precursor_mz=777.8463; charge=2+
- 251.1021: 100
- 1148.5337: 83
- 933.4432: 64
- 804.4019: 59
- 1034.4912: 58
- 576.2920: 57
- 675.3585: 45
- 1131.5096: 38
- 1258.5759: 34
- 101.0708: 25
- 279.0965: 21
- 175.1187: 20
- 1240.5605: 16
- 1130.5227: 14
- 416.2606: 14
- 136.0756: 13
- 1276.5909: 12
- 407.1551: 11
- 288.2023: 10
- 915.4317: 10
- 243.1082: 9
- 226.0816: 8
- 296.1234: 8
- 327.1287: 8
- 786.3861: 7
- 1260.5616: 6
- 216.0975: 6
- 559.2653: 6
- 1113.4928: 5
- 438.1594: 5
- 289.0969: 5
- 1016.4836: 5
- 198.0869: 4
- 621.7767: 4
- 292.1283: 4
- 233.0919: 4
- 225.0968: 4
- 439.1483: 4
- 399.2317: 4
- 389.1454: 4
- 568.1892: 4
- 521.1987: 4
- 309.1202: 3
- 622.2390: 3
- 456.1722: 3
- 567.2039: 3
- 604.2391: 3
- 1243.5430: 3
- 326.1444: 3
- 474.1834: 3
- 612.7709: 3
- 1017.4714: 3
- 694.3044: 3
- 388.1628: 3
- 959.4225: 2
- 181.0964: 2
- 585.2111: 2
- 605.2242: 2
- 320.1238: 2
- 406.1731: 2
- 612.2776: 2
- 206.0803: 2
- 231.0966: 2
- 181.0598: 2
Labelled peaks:
251.1021 → a2
1148.5337 → y9
933.4432 → y7
804.4019 → y6
1034.4912 → y8
576.2920 → y4
675.3585 → y5
1131.5096 → y9-NH3
1258.5759 → y10-H2O
101.0708 → immonium Q
279.0965 → b2
175.1187 → y1
1130.5227 → y9-H2O
416.2606 → y3
136.0756 → immonium Y
1276.5909 → y10
407.1551 → b3
288.2023 → y2
915.4317 → y7-H2O
243.1082 → int QN
786.3861 → y6-H2O
216.0975 → int NT
559.2653 → y4-NH3
289.0969 → int C(cam)Q
1016.4836 → y8-H2O
198.0869 → int NT-H2O
292.1283 → int YQ
399.2317 → y3-NH3
389.1454 → b3-H2O
521.1987 → b4
622.2390 → b5
604.2391 → b5-H2O
474.1834 → int NTEE
1017.4714 → y8-NH3
388.1628 → int VC(cam)Q
605.2242 → b5-NH3
406.1731 → int YQN
231.0966 → int TE
Interpretation: DYQNTEEVC(cam)QLR [near certain]
Formula: C63H99N19O25S; Monoisotopic mass: 1553.6780 Da; Intensity explained: 87%; Bonds covered: 10 of 11; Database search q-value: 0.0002; Precursor neutral mass: 1553.678 Da; Stretches of unproven order: D1-Y2

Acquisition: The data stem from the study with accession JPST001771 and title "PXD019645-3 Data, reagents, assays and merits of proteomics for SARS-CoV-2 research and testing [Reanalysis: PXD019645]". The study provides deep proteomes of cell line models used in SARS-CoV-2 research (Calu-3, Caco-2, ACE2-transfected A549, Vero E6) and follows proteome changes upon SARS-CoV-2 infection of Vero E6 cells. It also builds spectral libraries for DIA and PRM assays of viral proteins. Conditions of this sample: material: cells. For digestion, trypsin was used. MS instrument: Orbitrap Fusion Lumos.